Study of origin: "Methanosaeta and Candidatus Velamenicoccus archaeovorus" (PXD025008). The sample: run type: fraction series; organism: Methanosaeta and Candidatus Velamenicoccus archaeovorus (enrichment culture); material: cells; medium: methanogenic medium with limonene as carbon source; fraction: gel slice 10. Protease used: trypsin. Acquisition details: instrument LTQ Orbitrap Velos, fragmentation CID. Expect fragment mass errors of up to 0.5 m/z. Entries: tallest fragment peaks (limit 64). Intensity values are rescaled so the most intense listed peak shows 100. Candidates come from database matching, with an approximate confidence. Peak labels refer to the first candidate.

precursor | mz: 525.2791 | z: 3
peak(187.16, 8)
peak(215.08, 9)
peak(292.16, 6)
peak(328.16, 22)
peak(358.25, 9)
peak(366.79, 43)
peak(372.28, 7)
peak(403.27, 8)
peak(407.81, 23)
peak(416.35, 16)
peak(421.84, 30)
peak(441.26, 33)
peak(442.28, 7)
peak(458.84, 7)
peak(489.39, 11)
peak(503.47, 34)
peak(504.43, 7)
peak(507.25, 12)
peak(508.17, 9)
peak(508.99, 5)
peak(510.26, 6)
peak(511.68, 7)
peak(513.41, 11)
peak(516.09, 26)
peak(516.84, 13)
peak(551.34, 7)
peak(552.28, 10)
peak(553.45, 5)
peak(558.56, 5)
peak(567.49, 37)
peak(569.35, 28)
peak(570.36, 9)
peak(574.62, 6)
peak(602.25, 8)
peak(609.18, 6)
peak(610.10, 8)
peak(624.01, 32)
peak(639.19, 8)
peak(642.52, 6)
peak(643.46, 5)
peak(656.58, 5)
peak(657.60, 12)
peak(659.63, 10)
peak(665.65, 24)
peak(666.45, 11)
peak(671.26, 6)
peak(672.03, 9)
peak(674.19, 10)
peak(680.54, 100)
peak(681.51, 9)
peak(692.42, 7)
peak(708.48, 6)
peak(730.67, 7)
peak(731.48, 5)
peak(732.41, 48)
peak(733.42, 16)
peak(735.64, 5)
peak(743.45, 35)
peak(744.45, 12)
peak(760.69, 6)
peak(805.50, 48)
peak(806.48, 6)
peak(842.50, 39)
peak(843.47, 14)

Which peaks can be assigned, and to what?
a2+ at 187.16; b2+ at 215.08; y3+ at 328.16; y6++ at 366.79; y7++ at 416.35; b8++ at 421.84; y4+ at 441.26; y4+ isotope at 442.28; b9++ at 503.47; y5-H2O+ at 551.34; y5-NH3+ at 552.28; b10++ at 567.49; y5+ at 569.35; y5+ isotope at 570.36; b11++ at 624.01; b12++ at 659.63; y12++ at 680.54; y6+ at 732.41; y6+ isotope at 733.42; b7+ at 743.45; b7+ isotope at 744.45; b8+ at 842.50; b8+ isotope at 843.47

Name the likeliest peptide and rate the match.
TLGKEDVVYQLATH
Posterior probability: 0.99

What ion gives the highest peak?
Assignment for m/z 680.54: y12++, i.e. the last 12 residues (GKEDVVYQLATH), charge 2+.